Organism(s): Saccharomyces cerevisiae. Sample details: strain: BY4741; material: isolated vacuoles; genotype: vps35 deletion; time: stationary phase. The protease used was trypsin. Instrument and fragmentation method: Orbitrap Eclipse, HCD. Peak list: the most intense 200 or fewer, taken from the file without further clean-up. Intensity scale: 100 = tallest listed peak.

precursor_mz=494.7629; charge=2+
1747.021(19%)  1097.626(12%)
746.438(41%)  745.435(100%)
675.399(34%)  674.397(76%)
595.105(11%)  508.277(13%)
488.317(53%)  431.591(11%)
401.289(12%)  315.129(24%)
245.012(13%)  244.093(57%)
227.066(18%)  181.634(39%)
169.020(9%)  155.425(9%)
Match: DQAWSLLR
Est. probability: 99%
PTMs: none
Chemical formula: C44H69N13O13
Explained intensity: 75%
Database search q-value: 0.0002
Protein match: V-type proton ATPase subunit B (VMA2, P16140)
Residues: 459-466
Taxon: Saccharomyces cerevisiae
Precursor neutral mass: 987.511 Da
Fragment annotation: 401.289 -> y3, 488.317 -> y4, 674.397 -> y5, 745.435 -> y6, 244.093 -> b2, 315.129 -> b3, 227.066 -> b2-NH3, 675.399 -> y5+i, 746.438 -> y6+i